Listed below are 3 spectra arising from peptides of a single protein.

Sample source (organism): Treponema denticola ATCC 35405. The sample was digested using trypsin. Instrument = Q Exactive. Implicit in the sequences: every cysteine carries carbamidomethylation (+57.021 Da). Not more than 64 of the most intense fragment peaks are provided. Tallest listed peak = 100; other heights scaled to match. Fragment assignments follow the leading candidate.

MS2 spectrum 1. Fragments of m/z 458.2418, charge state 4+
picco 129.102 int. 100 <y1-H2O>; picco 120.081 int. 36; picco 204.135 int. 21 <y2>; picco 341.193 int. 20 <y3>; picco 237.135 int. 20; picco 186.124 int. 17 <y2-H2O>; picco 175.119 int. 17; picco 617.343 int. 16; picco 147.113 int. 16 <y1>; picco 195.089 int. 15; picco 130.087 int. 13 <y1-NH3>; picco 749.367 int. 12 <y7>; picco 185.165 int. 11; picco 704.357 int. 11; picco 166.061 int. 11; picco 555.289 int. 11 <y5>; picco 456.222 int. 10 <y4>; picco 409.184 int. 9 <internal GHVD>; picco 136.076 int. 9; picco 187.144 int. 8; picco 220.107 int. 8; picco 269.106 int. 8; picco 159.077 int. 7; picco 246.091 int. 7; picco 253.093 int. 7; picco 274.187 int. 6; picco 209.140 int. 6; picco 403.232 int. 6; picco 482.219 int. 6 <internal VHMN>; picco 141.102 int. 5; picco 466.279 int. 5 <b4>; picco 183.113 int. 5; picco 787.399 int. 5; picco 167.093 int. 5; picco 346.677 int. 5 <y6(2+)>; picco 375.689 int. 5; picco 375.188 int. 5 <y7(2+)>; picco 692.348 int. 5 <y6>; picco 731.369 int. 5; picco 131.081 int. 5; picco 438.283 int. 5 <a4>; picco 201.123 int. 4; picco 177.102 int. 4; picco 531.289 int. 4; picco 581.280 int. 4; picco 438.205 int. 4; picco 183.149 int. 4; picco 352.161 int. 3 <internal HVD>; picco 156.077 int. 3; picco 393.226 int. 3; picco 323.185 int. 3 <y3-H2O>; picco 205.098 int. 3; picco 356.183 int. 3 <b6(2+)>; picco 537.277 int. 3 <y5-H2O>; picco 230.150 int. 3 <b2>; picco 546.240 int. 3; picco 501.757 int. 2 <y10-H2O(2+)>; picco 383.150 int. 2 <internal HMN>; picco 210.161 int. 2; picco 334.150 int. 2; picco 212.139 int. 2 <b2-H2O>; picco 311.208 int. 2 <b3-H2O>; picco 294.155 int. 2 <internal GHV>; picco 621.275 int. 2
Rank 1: TKVHMNVGTIGHVDHGK
Reliability: 99%

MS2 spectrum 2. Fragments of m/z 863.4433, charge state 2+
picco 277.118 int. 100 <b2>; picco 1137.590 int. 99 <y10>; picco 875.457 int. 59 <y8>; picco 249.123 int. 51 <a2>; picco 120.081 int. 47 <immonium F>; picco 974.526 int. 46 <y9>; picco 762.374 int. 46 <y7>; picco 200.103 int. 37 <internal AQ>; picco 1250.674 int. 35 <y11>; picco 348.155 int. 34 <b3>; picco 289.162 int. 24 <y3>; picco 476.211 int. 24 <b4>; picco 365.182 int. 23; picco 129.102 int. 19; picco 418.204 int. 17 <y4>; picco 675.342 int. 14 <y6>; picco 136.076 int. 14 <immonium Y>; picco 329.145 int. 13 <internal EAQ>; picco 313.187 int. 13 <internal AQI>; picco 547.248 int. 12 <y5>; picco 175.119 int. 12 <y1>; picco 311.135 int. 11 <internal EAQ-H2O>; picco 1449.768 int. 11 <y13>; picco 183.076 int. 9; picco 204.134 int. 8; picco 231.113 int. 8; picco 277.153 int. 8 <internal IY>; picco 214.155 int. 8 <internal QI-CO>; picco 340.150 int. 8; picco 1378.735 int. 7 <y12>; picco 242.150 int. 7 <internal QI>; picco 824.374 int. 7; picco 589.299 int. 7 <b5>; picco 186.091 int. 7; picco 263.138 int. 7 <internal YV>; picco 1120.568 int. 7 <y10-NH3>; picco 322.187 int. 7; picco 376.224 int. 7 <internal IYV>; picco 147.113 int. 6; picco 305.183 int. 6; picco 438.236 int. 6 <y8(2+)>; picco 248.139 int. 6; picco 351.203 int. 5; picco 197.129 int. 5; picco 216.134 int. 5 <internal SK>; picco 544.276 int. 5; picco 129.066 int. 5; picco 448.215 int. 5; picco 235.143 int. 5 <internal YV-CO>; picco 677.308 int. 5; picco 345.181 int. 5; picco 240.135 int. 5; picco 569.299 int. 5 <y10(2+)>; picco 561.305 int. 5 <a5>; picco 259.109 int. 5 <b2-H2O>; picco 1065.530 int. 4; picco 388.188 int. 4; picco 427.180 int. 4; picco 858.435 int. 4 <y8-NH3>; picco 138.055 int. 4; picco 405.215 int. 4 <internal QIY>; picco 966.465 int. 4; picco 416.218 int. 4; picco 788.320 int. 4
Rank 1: FEAQIYVLSKEEGGR
Reliability: 99%

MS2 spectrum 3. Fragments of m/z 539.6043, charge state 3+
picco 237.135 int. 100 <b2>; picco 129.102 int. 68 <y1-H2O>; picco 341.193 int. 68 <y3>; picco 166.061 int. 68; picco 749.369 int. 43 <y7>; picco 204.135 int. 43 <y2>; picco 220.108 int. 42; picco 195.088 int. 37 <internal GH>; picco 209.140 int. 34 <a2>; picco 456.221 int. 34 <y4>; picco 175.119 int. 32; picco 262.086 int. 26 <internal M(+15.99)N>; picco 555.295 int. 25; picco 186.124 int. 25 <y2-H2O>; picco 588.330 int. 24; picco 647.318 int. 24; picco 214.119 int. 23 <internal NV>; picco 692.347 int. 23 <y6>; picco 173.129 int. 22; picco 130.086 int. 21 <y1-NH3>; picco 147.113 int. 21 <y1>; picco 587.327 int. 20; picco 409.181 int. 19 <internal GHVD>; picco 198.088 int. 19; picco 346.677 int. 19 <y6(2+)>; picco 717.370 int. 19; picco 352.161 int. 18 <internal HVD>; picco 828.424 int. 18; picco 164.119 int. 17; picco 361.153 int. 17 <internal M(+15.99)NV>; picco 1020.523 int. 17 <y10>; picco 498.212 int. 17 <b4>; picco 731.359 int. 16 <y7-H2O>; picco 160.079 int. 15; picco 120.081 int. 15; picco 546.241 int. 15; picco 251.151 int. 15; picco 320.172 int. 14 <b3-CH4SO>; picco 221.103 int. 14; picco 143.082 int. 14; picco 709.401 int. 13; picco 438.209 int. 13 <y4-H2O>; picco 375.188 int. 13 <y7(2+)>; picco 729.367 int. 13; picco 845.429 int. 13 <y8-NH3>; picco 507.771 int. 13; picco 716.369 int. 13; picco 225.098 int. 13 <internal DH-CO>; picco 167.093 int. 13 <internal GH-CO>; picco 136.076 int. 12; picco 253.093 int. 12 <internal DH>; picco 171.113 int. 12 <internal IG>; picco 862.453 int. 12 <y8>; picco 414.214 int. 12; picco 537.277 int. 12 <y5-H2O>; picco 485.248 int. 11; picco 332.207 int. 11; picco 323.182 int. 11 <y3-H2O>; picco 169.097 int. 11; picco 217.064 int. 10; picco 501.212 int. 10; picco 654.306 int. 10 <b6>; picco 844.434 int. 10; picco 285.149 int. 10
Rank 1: VHM(+15.99)NVGTIGHVDHGK
Reliability: 99%

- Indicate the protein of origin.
  Elongation factor Tu (tuf, Q73PN3).

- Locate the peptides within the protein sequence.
  TKVHMNVGTIGHVDHGK (9-25), VHMNVGTIGHVDHGK (11-25), FEAQIYVLSKEEGGR (306-320).

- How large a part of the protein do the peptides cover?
  They cover 32 of 395 residues (8%).